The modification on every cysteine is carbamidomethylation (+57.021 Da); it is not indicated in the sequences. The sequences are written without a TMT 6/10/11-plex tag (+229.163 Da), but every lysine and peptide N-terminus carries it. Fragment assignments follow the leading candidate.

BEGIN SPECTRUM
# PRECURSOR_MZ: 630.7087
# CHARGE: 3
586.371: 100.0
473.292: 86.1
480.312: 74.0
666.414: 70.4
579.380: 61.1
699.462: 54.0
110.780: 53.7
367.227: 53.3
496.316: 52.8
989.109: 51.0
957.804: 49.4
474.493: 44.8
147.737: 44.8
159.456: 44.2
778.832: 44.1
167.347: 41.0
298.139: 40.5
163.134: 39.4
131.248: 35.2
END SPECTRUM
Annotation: 473.29 -> y(2); 586.37 -> y(3); 699.46 -> y(4); 367.23 -> b(1); 480.31 -> b(2); 579.38 -> b(3); 666.41 -> b(4); 298.14 -> internal PEA
Proposed peptide: HLVSPEALDLLD(-18.01)K [90%]
Formula: C81[13C]8H146N18[15N]2O24; Calculated mass: 1889.1028 Da; Explained intensity: 52%; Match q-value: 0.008; Source protein: Casein kinase II subunit alpha' (CSNK2A2, P19784); Protein positions: 292-304; Organism: Homo sapiens; Precursor neutral mass: 1889.104 Da; Order not shown by the fragments: P5-D9, D12-K13

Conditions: Biological source: Homo sapiens. Enzyme used for proteolysis: trypsin.